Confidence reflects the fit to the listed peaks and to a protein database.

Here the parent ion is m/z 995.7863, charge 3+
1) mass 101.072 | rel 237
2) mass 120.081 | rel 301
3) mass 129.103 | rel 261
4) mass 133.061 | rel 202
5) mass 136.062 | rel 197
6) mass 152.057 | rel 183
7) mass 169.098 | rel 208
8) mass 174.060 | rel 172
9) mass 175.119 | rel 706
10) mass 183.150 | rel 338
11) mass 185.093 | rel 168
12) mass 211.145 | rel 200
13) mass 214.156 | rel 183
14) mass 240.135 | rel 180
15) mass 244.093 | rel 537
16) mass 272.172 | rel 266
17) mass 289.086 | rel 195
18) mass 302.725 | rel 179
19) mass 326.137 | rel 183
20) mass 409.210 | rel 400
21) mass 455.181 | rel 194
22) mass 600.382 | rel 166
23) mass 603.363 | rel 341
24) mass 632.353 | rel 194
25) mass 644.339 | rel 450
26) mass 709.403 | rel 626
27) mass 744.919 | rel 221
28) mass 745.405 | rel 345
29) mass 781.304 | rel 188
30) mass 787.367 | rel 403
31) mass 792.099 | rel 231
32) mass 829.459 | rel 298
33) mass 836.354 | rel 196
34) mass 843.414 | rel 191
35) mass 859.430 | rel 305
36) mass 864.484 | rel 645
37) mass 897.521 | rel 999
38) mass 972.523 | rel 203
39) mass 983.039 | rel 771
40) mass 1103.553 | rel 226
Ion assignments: {"y1": 175.12, "y11²⁺": 603.36, "y13²⁺": 709.40, "y14²⁺": 744.92, "y17²⁺": 864.48, "b1": 174.06, "b2": 289.09, "y20-H3PO4²⁺": 983.04, "internal PAA": 240.14, "immonium Q": 101.07}
Possible peptides:
  (+42.01)-MDQPIS(+79.97)EPAS(+79.97)PAAAPDVTPNRPPAVVR [highly likely, 90%]
Precursor mass error: -4.5 ppm
Backbone bonds with an ion: 7 of 26
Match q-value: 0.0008
Order not shown by the fragments: Q3-S10, P11-A13, P15-D16, V17-V26

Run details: Sample origin: Neurospora crassa. Recorded for this sample: strain: FGSC 2489; genotype: wild type; medium: Vogel's salts, pre-grown on 2% sucrose; treatment: D-glucose; dose: 2 mM; time: 2 minute; extract: IMAC phosphopeptide enrichment. The proteins underwent trypsin digestion. The instrument in this experiment was Q Exactive.